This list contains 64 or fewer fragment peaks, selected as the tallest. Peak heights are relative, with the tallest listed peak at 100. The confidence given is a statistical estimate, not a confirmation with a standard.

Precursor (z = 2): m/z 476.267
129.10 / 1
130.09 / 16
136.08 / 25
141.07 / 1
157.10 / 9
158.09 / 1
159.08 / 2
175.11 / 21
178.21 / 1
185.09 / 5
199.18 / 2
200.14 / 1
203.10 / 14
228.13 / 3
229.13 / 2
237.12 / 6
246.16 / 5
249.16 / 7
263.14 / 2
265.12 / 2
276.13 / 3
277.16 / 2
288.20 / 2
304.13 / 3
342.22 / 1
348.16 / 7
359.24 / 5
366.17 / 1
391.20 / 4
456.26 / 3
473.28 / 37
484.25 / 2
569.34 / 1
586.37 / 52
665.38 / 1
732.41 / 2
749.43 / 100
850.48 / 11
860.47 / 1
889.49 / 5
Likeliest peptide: TTYLNIAR
Match confidence: very strong, 99%
Next best: none found
Mods: none
Calculated monoisotopic mass: 950.5185 Da
Explained intensity: 86%
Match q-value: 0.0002
From protein: Bifunctional glutamate/proline--tRNA ligase (LOC113498448, A0A7E5W0U1)
Residues: 135-142
Residues whose order the peaks leave open: A7-R8
Assignments: 246.16 [y2], 359.24 [y3], 473.28 [y4], 586.37 [y5], 749.43 [y6], 850.48 [y7], 203.10 [b2], 366.17 [b3], 158.09 [y1-NH3], 229.13 [y2-NH3], 342.22 [y3-NH3], 456.26 [y4-NH3], 569.34 [y5-NH3], 732.41 [y6-NH3], 185.09 [b2-H2O], 348.16 [b3-H2O], 175.11 [a2], 200.14 [internal LN-CO], 228.13 [internal LN], 237.12 [internal TY-CO], 249.16 [internal YL-CO], 265.12 [internal TY], 277.16 [internal YL], 391.20 [internal YLN], 136.08 [immonium Y]

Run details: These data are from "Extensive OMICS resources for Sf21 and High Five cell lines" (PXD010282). The study's record names Spodoptera frugiperda and Trichoplusia ni. Sample details: strain: High Five; material: cells; extract: tryptic peptides, high pH reversed-phase prefractionated; method: MaxQuant Andromeda peak list, HCD FTMS. The peptides result from digestion with trypsin. Fragments with a clear isotope pattern were recalculated as singly charged ions.